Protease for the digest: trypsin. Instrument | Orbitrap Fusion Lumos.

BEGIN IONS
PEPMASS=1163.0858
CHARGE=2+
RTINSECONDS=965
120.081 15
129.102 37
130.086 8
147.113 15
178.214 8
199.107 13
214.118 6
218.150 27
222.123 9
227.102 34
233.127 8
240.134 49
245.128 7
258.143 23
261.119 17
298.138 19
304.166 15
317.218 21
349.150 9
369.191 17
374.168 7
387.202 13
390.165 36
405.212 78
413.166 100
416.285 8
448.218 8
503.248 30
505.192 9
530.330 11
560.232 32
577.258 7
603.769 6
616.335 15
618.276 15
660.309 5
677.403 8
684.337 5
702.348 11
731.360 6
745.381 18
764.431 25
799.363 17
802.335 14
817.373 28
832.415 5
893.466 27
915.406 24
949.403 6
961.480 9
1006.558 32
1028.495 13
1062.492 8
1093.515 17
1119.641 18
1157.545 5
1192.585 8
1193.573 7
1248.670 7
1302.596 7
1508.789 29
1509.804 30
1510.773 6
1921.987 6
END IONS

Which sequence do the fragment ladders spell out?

The neutral mass of the precursor (m/z 1163.0858, 2+) is 2324.157 Da.

y ladder, starting at 19.018 for water plus a proton, read from the C-terminus:
y1 147.113: +128.095 = K
y2 218.150: +71.037 = A
y3 317.218: +99.068 = V
y4 416.285: +99.067 = V
y5 530.330: +114.045 = N
y6 677.403: +147.073 = F
y7 764.431: +87.028 = S
y8 893.466: +129.035 = E
y9 1006.558: +113.092 = L/I
y10 1119.641: +113.083 = L/I
y11 1248.670: +129.029 = E
y13 1508.789: +260.119 = tentatively L/I + M(+15.99), or P + Y, order unknown
From the final y ion to the whole peptide (MH+): 816.38 = a gap of unknown composition

Take a proton (1.007) as the start and read the b series from the N-terminus:
b2 258.143: +257.136 = tentatively A + W, or E + K, or R + T, order unknown
b3 405.212: +147.069 = F
b? 702.348: +297.136 = a gap of unknown composition
b? 817.373: +115.025 = D

These steps get as far as (257.136 Da)F(297.136 Da)D(260.119 Da)ELLESFNVVAK, leaving the gaps open. L is written for L/I.

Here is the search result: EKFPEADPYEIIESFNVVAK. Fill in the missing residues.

- EK: calculated 257.138, observed 257.136
- PEA: calculated 297.132, observed 297.136
- PY: calculated 260.116, observed 260.119
Peptide mass: 2324.158 Da (calculated).

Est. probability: 99%
Peak identities:
120.081 → F immonium
129.102 → y1-H2O
130.086 → y1-NH3
147.113 → y1
199.107 → internal PE-CO
214.118 → internal NV
218.150 → y2
227.102 → internal PE
240.134 → b2-H2O
245.128 → internal FP
258.143 → b2
298.138 → internal PEA
317.218 → y3
349.150 → internal SFN
374.168 → internal FPE
387.202 → b3-H2O
390.165 → internal PYE
405.212 → b3
413.166 → internal PEAD
416.285 → y4
448.218 → internal SFNV
503.248 → internal PYEI
505.192 → internal DPYE
530.330 → y5
603.769 → b10²⁺
616.335 → y11-NH3²⁺
660.309 → b11²⁺
677.403 → y6
684.337 → b6-H2O
702.348 → b6
745.381 → internal PYEIIE
764.431 → y7
799.363 → b7-H2O
817.373 → b7
893.466 → y8
1006.558 → y9
1119.641 → y10
1248.670 → y11
1302.596 → b11-NH3
1508.789 → y13
1509.804 → y13+i